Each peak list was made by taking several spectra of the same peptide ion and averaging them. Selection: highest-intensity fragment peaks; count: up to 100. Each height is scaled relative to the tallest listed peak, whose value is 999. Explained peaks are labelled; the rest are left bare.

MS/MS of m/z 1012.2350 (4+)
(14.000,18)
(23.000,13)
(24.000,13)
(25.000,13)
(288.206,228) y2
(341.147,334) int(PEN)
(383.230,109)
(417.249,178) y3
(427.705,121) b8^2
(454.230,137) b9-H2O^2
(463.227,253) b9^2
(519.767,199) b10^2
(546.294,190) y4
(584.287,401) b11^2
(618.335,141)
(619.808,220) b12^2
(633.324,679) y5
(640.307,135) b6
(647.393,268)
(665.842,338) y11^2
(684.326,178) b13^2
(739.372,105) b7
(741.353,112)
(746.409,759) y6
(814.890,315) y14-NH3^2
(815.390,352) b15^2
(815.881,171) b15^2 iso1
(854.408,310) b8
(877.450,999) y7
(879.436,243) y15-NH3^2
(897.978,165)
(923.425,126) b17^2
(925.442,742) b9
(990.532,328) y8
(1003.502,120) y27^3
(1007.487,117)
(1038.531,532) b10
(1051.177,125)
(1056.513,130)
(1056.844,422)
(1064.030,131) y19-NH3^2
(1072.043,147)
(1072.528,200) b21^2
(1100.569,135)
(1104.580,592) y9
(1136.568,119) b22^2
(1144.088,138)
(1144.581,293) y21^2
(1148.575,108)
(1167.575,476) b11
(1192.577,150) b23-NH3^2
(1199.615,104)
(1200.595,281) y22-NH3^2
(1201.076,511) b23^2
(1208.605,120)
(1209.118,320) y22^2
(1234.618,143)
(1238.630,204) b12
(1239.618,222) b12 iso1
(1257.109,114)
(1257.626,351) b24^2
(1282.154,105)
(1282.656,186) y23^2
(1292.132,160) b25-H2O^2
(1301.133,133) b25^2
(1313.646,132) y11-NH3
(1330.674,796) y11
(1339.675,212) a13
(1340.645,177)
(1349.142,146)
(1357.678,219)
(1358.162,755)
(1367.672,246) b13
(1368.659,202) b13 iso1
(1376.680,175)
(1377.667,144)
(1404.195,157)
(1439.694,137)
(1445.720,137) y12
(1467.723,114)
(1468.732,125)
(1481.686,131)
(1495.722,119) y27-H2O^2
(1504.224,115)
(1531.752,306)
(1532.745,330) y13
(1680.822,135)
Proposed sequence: RPPSSDVDAIEAEN(+0.98)FESGGALKEISN(+0.98)PENLMLSEELR
Certainty: 0.99
Next best: none
PTMs: deamidation on N14 and deamidation on N26 | Calculated monoisotopic mass: 4044.9110 Da | Matched intensity: 73% | Bond coverage: 26 of 36 | Protein: ECF RNA polymerase sigma-E factor (rpoE, P0AGB6) | Protein positions: 92-128 | Taxon: Escherichia coli | Order not shown by the fragments: R1-D6, G18-L21, P27-E28, L36-R37

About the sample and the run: The sample material stems from Escherichia coli. MS/MS fragmentation: HCD.